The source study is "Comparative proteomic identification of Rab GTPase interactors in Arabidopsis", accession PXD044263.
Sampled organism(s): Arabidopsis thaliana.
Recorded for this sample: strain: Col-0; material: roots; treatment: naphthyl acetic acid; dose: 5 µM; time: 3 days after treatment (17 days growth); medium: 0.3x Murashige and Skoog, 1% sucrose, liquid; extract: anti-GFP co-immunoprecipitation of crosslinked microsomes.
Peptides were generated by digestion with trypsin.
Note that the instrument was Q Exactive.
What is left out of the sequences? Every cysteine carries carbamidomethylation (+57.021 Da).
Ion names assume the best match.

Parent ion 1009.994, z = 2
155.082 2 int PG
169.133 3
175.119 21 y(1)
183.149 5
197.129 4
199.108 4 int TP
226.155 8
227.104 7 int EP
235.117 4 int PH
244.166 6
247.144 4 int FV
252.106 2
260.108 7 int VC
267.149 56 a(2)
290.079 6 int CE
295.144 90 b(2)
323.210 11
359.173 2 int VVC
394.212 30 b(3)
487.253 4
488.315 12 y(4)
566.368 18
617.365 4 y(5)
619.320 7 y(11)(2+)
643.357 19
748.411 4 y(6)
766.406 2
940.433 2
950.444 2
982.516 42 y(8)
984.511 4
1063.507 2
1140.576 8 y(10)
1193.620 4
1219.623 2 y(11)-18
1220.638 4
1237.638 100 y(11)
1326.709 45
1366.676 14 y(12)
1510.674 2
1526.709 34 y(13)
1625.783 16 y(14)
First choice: FFVVCEPGTPHMESLLR (confidence 99%)
Mods: only the fixed ones; Formula: C91H139N23O25S2; Theoretical neutral mass: 2017.9754 Da; Share of listed intensity explained: 76%; Cleavages seen: 11 of 16; Source protein: Trafficking protein particle complex subunit (TRAPPC4, Q9LZ97); Residues: 80-96; Taxon: Arabidopsis thaliana; Precursor neutral mass: 2017.973 Da; Order taken from the database: G8-T9, P10-H11, S14-L16